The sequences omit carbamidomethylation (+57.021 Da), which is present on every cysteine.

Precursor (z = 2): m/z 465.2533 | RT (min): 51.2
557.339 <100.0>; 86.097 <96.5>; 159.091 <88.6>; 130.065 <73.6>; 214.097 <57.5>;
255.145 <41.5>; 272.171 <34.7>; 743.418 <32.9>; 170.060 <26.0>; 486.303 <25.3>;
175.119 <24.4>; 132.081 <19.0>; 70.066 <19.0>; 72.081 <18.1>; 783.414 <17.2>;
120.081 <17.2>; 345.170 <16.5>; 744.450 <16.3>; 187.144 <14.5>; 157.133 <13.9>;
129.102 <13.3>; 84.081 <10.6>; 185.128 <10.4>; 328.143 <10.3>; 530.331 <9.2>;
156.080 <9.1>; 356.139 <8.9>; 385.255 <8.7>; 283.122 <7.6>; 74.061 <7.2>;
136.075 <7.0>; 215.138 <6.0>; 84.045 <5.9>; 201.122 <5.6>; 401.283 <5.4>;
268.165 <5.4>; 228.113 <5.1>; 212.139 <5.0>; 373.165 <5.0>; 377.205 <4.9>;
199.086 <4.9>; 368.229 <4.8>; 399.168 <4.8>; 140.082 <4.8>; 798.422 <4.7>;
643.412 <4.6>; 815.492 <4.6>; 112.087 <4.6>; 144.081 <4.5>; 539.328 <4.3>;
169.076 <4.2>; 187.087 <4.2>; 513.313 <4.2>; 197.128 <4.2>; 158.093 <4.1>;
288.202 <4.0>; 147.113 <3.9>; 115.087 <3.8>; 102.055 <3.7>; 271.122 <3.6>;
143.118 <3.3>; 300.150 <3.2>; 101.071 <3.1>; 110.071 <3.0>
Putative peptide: WWATLPR, 0.99
Modifications: none
Formula: C46H64N12O9
Calculated monoisotopic mass: 928.4919 Da
Error: +0.1 ppm
Intensity explained: 54%
Backbone bonds with an ion: 6 of 6
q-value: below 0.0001
Protein match: CobW C-terminal domain-containing protein (PHATRDRAFT_42902, B7FPZ0)
Position in protein: 1242-1248
Protein's organism: Phaeodactylum tricornutum
Labelled peaks: Imm-P (70.07); Imm-T (74.06); Imm-L/I (86.10); Imm-R-17 (112.09); y1-17 (158.09); Imm-W (159.09); y1 (175.12); int. TL-28 (187.14); int. TL-18 (197.13); int. TL (215.14); y2-17 (255.15); y2 (272.17); a2 (345.17); y3-17 (368.23); b2 (373.17); y3 (385.26); y4 (486.30); y5-18 (539.33); y5 (557.34); y6 (743.42)

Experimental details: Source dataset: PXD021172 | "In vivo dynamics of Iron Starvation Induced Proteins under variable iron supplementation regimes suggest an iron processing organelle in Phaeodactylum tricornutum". The sample under study is from Phaeodactylum tricornutum. Sample conditions: material: cells. Peptides were produced with trypsin as the protease. The mass spectrometer used for acquisition was Q Exactive Plus.